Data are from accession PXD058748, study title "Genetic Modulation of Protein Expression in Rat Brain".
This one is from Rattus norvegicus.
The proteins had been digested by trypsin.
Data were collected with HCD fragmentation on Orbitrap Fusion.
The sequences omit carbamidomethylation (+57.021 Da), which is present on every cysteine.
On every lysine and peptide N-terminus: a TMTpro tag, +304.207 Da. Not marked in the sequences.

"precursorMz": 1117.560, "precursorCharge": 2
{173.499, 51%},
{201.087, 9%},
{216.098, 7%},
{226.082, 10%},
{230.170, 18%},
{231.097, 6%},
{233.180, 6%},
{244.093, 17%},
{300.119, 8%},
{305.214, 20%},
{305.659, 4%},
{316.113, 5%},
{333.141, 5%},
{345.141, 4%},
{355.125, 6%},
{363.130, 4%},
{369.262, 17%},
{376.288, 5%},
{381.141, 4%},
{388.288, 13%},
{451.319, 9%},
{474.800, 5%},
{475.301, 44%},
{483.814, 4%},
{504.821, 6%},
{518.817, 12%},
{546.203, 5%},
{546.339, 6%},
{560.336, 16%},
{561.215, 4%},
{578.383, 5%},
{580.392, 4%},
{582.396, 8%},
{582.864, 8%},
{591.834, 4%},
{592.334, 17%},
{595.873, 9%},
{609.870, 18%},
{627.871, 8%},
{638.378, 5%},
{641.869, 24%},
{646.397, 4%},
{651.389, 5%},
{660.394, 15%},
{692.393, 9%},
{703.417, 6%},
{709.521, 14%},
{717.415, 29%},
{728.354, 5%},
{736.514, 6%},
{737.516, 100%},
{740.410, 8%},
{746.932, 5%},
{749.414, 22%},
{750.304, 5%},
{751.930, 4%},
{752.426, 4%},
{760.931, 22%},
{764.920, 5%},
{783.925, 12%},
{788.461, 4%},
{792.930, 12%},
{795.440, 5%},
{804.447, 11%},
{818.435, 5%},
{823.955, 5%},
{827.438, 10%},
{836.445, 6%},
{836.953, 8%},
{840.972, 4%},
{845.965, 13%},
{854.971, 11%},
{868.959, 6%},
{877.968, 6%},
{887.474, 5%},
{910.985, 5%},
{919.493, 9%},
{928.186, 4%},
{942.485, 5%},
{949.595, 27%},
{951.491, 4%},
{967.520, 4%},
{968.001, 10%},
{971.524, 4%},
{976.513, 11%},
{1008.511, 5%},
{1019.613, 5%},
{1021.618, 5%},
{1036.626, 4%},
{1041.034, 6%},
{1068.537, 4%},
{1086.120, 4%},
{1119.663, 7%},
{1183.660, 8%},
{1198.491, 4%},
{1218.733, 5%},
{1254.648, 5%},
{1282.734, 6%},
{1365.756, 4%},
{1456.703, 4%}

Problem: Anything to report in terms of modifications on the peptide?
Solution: Yes, this peptide has oxidation on M5.

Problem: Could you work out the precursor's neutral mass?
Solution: M = (m/z − 1.00728) × 2 = 2233.105 Da.

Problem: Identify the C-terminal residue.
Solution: Alanine, i.e. A.

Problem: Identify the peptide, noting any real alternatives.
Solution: KPDSM(+15.99)VTNSSTENEA
Reliability: 99%

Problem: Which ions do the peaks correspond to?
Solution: 201.087 is y2-H2O; 300.119 is int(PDS); 305.214 is intact tag; 316.113 is y3-NH3; 333.141 is y3; 345.141 is int(TEN); 546.203 is y5-NH3; 692.393 is b7++; 709.521 is a1; 737.516 is b1; 740.410 is b8-H2O++; 749.414 is b8++; 783.925 is b9-H2O++; 792.930 is b9++; 827.438 is b10-H2O++; 836.445 is b10++; 836.953 is b10++ iso1; 877.968 is b11-H2O++; 942.485 is b12-H2O++; 949.595 is b3; 951.491 is b12++; 1008.511 is b13++; 1036.626 is b4; 1119.663 is b5-CH4SO; 1183.660 is b5; 1198.491 is y11; 1218.733 is b6-CH4SO; 1282.734 is b6; 1365.756 is b7-H2O

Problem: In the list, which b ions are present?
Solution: b1, b3, b4, b5, b6, b7, b8, b9, b10, b12 and b13.

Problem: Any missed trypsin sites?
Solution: None were missed.

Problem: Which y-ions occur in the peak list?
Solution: y3 and y11.